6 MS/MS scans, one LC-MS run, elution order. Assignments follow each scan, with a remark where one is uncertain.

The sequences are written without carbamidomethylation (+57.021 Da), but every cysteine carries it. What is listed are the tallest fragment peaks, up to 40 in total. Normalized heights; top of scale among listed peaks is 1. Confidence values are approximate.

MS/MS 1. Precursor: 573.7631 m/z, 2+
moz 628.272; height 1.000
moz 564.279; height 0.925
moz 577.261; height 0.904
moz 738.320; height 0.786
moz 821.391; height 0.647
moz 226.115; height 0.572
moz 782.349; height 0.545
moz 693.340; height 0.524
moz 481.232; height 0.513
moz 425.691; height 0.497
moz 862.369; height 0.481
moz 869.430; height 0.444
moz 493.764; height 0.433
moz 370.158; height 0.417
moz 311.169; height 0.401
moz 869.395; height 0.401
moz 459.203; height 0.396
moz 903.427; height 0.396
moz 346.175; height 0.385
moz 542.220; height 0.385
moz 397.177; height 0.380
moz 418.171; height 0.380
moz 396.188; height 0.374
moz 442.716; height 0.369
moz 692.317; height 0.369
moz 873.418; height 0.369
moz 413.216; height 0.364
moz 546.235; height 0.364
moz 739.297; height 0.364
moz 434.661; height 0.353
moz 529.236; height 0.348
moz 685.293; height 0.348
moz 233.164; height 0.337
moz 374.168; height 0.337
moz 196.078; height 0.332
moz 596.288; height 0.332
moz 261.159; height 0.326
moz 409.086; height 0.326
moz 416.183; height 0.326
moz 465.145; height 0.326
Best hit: YNLQM(ox)GYNK
Confidence: almost certain, 98%
Precursor error: -5.1 ppm
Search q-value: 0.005
Identified fragments:
moz 628.272; height 1.000; annotation y5
moz 564.279; height 0.925; annotation y5-64
moz 577.261; height 0.904; annotation ?
moz 738.320; height 0.786; annotation ?
moz 821.391; height 0.647; annotation ?
moz 226.115; height 0.572; annotation ?
moz 782.349; height 0.545; annotation ?
moz 693.340; height 0.524; annotation ?
moz 481.232; height 0.513; annotation y4
moz 425.691; height 0.497; annotation ?
moz 862.369; height 0.481; annotation ?
moz 869.430; height 0.444; annotation y7
moz 493.764; height 0.433; annotation ?
moz 370.158; height 0.417; annotation y6-17^2
moz 311.169; height 0.401; annotation ?
moz 869.395; height 0.401; annotation ?
moz 459.203; height 0.396; annotation ?
moz 903.427; height 0.396; annotation ?
moz 346.175; height 0.385; annotation ?
moz 542.220; height 0.385; annotation ?
moz 397.177; height 0.380; annotation ?
moz 418.171; height 0.380; annotation ?
moz 396.188; height 0.374; annotation ?
moz 442.716; height 0.369; annotation ?
moz 692.317; height 0.369; annotation ?
moz 873.418; height 0.369; annotation ?
moz 413.216; height 0.364; annotation ?
moz 546.235; height 0.364; annotation ?
moz 739.297; height 0.364; annotation y6-17
moz 434.661; height 0.353; annotation ?
moz 529.236; height 0.348; annotation ?
moz 685.293; height 0.348; annotation ?
moz 233.164; height 0.337; annotation ?
moz 374.168; height 0.337; annotation b3-17
moz 196.078; height 0.332; annotation ?
moz 596.288; height 0.332; annotation ?
moz 261.159; height 0.326; annotation y2
moz 409.086; height 0.326; annotation ?
moz 416.183; height 0.326; annotation ?
moz 465.145; height 0.326; annotation ?

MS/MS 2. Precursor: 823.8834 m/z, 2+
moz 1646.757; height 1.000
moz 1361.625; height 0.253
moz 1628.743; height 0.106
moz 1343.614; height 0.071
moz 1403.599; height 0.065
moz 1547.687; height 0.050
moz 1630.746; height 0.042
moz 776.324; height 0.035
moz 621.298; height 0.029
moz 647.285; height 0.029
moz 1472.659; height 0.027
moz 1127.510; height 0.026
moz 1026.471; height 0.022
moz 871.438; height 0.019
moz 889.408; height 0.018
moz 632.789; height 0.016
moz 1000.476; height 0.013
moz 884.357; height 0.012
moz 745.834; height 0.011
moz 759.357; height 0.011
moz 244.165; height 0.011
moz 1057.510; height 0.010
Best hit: TSPEKLQSGEDGNER
Confidence: more likely than not, 65%
Close rivals: anything else - less likely, 35%
Identified fragments:
moz 1646.757; height 1.000; annotation precursor
moz 1361.625; height 0.253; annotation y12
moz 1628.743; height 0.106; annotation ?
moz 1343.614; height 0.071; annotation b13
moz 1403.599; height 0.065; annotation ?
moz 1547.687; height 0.050; annotation ?
moz 1630.746; height 0.042; annotation ?
moz 776.324; height 0.035; annotation y7
moz 621.298; height 0.029; annotation ?
moz 647.285; height 0.029; annotation ?
moz 1472.659; height 0.027; annotation b14
moz 1127.510; height 0.026; annotation ?
moz 1026.471; height 0.022; annotation ?
moz 871.438; height 0.019; annotation b8
moz 889.408; height 0.018; annotation ?
moz 632.789; height 0.016; annotation ?
moz 1000.476; height 0.013; annotation ?
moz 884.357; height 0.012; annotation ?
moz 745.834; height 0.011; annotation ?
moz 759.357; height 0.011; annotation ?
moz 244.165; height 0.011; annotation ?
moz 1057.510; height 0.010; annotation b10

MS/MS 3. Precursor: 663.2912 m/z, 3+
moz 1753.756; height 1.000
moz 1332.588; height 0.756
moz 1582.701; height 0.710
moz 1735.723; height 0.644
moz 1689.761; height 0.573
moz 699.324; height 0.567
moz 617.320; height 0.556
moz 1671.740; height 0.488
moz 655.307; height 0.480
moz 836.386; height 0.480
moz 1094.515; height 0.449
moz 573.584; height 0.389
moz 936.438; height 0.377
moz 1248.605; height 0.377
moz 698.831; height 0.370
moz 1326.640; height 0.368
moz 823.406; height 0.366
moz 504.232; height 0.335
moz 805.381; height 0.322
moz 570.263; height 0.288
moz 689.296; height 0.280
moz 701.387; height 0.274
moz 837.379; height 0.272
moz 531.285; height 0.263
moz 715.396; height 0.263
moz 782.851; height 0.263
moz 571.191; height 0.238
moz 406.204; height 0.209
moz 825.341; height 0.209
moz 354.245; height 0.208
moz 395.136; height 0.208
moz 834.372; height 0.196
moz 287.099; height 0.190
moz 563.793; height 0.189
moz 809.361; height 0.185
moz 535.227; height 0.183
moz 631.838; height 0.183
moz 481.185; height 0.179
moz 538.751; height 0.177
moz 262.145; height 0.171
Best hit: SFGNGEQECGVRPM(ox)FEK
Confidence: highly likely, 90%
Precursor error: -2.3 ppm
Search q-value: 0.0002
Identified fragments:
moz 1753.756; height 1.000; annotation y15
moz 1332.588; height 0.756; annotation ?
moz 1582.701; height 0.710; annotation y13
moz 1735.723; height 0.644; annotation y15-18
moz 1689.761; height 0.573; annotation y15-64
moz 699.324; height 0.567; annotation ?
moz 617.320; height 0.556; annotation ?
moz 1671.740; height 0.488; annotation ?
moz 655.307; height 0.480; annotation ?
moz 836.386; height 0.480; annotation ?
moz 1094.515; height 0.449; annotation ?
moz 573.584; height 0.389; annotation ?
moz 936.438; height 0.377; annotation ?
moz 1248.605; height 0.377; annotation ?
moz 698.831; height 0.370; annotation y11^2
moz 1326.640; height 0.368; annotation ?
moz 823.406; height 0.366; annotation y6
moz 504.232; height 0.335; annotation ?
moz 805.381; height 0.322; annotation ?
moz 570.263; height 0.288; annotation y4
moz 689.296; height 0.280; annotation ?
moz 701.387; height 0.274; annotation ?
moz 837.379; height 0.272; annotation ?
moz 531.285; height 0.263; annotation ?
moz 715.396; height 0.263; annotation ?
moz 782.851; height 0.263; annotation y13-18^2
moz 571.191; height 0.238; annotation ?
moz 406.204; height 0.209; annotation y3-17
moz 825.341; height 0.209; annotation ?
moz 354.245; height 0.208; annotation ?
moz 395.136; height 0.208; annotation ?
moz 834.372; height 0.196; annotation ?
moz 287.099; height 0.190; annotation ?
moz 563.793; height 0.189; annotation ?
moz 809.361; height 0.185; annotation ?
moz 535.227; height 0.183; annotation ?
moz 631.838; height 0.183; annotation ?
moz 481.185; height 0.179; annotation ?
moz 538.751; height 0.177; annotation ?
moz 262.145; height 0.171; annotation ?

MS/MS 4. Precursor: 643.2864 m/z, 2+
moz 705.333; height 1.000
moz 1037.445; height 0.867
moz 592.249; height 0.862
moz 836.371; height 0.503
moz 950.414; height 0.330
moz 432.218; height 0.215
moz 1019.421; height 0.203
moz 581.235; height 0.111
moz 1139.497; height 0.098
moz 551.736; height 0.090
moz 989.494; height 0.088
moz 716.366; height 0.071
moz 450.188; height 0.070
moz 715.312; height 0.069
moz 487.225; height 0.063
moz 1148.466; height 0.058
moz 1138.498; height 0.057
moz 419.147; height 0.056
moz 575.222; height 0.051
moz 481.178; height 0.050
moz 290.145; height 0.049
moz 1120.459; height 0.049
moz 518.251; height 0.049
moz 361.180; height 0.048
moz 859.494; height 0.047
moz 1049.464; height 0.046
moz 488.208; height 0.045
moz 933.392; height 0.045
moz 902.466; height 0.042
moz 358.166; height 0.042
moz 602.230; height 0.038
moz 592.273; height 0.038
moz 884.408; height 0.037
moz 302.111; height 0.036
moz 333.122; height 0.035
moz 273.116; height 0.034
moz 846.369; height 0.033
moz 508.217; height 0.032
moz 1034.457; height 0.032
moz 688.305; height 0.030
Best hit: FTSNMLCAADR
Confidence: almost certain, 99%
Precursor error: -0.7 ppm
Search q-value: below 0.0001
Identified fragments:
moz 705.333; height 1.000; annotation y6
moz 1037.445; height 0.867; annotation y9
moz 592.249; height 0.862; annotation y5
moz 836.371; height 0.503; annotation y7
moz 950.414; height 0.330; annotation y8
moz 432.218; height 0.215; annotation y4
moz 1019.421; height 0.203; annotation ?
moz 581.235; height 0.111; annotation b5
moz 1139.497; height 0.098; annotation ?
moz 551.736; height 0.090; annotation ?
moz 989.494; height 0.088; annotation ?
moz 716.366; height 0.071; annotation ?
moz 450.188; height 0.070; annotation ?
moz 715.312; height 0.069; annotation ?
moz 487.225; height 0.063; annotation ?
moz 1148.466; height 0.058; annotation ?
moz 1138.498; height 0.057; annotation y10
moz 419.147; height 0.056; annotation ?
moz 575.222; height 0.051; annotation y5-17
moz 481.178; height 0.050; annotation ?
moz 290.145; height 0.049; annotation y2
moz 1120.459; height 0.049; annotation ?
moz 518.251; height 0.049; annotation ?
moz 361.180; height 0.048; annotation y3
moz 859.494; height 0.047; annotation ?
moz 1049.464; height 0.046; annotation ?
moz 488.208; height 0.045; annotation ?
moz 933.392; height 0.045; annotation y8-17
moz 902.466; height 0.042; annotation ?
moz 358.166; height 0.042; annotation ?
moz 602.230; height 0.038; annotation ?
moz 592.273; height 0.038; annotation ?
moz 884.408; height 0.037; annotation ?
moz 302.111; height 0.036; annotation ?
moz 333.122; height 0.035; annotation int(SNM)
moz 273.116; height 0.034; annotation y2-17
moz 846.369; height 0.033; annotation ?
moz 508.217; height 0.032; annotation ?
moz 1034.457; height 0.032; annotation ?
moz 688.305; height 0.030; annotation y6-17

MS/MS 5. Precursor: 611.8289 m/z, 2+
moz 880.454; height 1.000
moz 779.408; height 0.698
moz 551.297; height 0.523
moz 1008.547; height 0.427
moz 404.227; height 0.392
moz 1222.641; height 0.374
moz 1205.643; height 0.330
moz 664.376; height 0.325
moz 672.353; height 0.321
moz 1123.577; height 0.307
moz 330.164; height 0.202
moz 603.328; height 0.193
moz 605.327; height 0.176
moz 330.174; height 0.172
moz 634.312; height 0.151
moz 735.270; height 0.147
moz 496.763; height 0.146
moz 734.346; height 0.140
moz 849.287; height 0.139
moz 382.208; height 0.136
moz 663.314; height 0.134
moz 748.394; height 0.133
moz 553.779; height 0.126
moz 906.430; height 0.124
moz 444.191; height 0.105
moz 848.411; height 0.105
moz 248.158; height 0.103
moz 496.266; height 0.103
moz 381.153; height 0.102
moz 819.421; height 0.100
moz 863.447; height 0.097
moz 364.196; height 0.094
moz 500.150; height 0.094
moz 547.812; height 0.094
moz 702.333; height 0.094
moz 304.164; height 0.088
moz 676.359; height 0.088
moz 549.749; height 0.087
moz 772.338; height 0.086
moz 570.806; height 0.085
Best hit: VDKTDIFWAK
Confidence: almost certain, 99%
Precursor error: +3.2 ppm
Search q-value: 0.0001
Identified fragments:
moz 880.454; height 1.000; annotation y7
moz 779.408; height 0.698; annotation y6
moz 551.297; height 0.523; annotation y4
moz 1008.547; height 0.427; annotation y8
moz 404.227; height 0.392; annotation y3
moz 1222.641; height 0.374; annotation precursor
moz 1205.643; height 0.330; annotation ?
moz 664.376; height 0.325; annotation y5
moz 672.353; height 0.321; annotation b6
moz 1123.577; height 0.307; annotation y9
moz 330.164; height 0.202; annotation int(TDI)
moz 603.328; height 0.193; annotation ?
moz 605.327; height 0.176; annotation ?
moz 330.174; height 0.172; annotation ?
moz 634.312; height 0.151; annotation ?
moz 735.270; height 0.147; annotation ?
moz 496.763; height 0.146; annotation ?
moz 734.346; height 0.140; annotation ?
moz 849.287; height 0.139; annotation ?
moz 382.208; height 0.136; annotation ?
moz 663.314; height 0.134; annotation ?
moz 748.394; height 0.133; annotation ?
moz 553.779; height 0.126; annotation y9-17^2
moz 906.430; height 0.124; annotation ?
moz 444.191; height 0.105; annotation ?
moz 848.411; height 0.105; annotation ?
moz 248.158; height 0.103; annotation ?
moz 496.266; height 0.103; annotation y8-17^2
moz 381.153; height 0.102; annotation ?
moz 819.421; height 0.100; annotation b7
moz 863.447; height 0.097; annotation ?
moz 364.196; height 0.094; annotation ?
moz 500.150; height 0.094; annotation ?
moz 547.812; height 0.094; annotation ?
moz 702.333; height 0.094; annotation ?
moz 304.164; height 0.088; annotation ?
moz 676.359; height 0.088; annotation ?
moz 549.749; height 0.087; annotation ?
moz 772.338; height 0.086; annotation ?
moz 570.806; height 0.085; annotation ?

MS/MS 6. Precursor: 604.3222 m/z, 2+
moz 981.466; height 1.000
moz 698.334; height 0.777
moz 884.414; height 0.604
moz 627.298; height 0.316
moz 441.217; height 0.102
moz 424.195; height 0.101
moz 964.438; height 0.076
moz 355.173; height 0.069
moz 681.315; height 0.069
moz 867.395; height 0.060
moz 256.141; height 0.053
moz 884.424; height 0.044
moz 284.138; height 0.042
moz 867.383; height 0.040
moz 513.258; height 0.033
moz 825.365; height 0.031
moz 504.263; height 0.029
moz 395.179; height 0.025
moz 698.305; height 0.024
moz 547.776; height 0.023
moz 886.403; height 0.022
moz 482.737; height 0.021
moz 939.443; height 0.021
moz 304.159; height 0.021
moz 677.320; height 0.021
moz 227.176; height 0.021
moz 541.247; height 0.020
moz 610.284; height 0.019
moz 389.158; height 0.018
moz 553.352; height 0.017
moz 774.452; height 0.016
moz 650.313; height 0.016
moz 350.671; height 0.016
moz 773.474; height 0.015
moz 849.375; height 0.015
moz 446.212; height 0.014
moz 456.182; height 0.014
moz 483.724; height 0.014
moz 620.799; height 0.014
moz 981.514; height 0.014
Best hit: ILPWAWHER
Confidence: almost certain, 99%
Precursor error: +0.0 ppm
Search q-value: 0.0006
Identified fragments:
moz 981.466; height 1.000; annotation y7
moz 698.334; height 0.777; annotation y5
moz 884.414; height 0.604; annotation y6
moz 627.298; height 0.316; annotation y4
moz 441.217; height 0.102; annotation y3
moz 424.195; height 0.101; annotation y3-17
moz 964.438; height 0.076; annotation y7-17
moz 355.173; height 0.069; annotation int(PWA)
moz 681.315; height 0.069; annotation y5-17
moz 867.395; height 0.060; annotation y6-17
moz 256.141; height 0.053; annotation ?
moz 884.424; height 0.044; annotation ?
moz 284.138; height 0.042; annotation int(PW)
moz 867.383; height 0.040; annotation ?
moz 513.258; height 0.033; annotation ?
moz 825.365; height 0.031; annotation ?
moz 504.263; height 0.029; annotation ?
moz 395.179; height 0.025; annotation int(AWH)
moz 698.305; height 0.024; annotation ?
moz 547.776; height 0.023; annotation y8^2
moz 886.403; height 0.022; annotation ?
moz 482.737; height 0.021; annotation ?
moz 939.443; height 0.021; annotation ?
moz 304.159; height 0.021; annotation y2
moz 677.320; height 0.021; annotation ?
moz 227.176; height 0.021; annotation b2
moz 541.247; height 0.020; annotation ?
moz 610.284; height 0.019; annotation ?
moz 389.158; height 0.018; annotation ?
moz 553.352; height 0.017; annotation ?
moz 774.452; height 0.016; annotation ?
moz 650.313; height 0.016; annotation ?
moz 350.671; height 0.016; annotation ?
moz 773.474; height 0.015; annotation ?
moz 849.375; height 0.015; annotation ?
moz 446.212; height 0.014; annotation ?
moz 456.182; height 0.014; annotation ?
moz 483.724; height 0.014; annotation ?
moz 620.799; height 0.014; annotation ?
moz 981.514; height 0.014; annotation ?

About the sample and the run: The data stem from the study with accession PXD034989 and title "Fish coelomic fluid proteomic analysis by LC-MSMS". The digestion used trypsin. The experiment used timsTOF Pro as its mass spectrometer.